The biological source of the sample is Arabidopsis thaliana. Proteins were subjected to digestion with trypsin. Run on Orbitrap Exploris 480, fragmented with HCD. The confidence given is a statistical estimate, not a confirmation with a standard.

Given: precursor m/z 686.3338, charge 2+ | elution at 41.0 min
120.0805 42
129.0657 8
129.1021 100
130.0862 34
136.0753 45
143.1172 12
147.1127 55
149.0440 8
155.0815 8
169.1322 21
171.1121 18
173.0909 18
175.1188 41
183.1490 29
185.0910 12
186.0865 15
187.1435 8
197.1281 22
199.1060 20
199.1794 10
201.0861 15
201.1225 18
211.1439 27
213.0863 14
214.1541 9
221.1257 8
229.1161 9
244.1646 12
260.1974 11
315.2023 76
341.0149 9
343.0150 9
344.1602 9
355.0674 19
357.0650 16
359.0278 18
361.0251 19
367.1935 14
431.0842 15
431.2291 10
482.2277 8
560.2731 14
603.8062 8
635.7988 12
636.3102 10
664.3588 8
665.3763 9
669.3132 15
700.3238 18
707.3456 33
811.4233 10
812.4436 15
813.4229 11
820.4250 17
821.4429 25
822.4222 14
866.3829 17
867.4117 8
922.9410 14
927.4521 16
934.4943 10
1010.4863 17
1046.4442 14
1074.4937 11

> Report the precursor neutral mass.
Taking the proton mass 1.00728 off the m/z and then multiplying by 2 gives 1370.653 Da.

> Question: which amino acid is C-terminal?
Residue: lysine (K).

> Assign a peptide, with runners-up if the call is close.
TPVM[+15.9949]NLAFDGYK
ID confidence: high, 99%

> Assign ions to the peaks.
ion	m/z
y1-H2O	129.1021
y1	147.1127
immonium Y	136.0753
immonium F	120.0805
y1-NH3	130.0862
b2	199.1060
a2	171.1121
y6	700.3238
y9-CH4SO	1010.4863
y8	927.4521
y3	367.1935
y11^2	635.7988
y7	813.4229
y9	1074.4937
internal PVM[+15.9949]	344.1602
y4	482.2277
y11-CH4SO^2	603.8062

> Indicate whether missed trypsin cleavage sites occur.
Zero.

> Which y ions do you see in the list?
y1, y3, y4, y6, y7, y8, y9 and y11.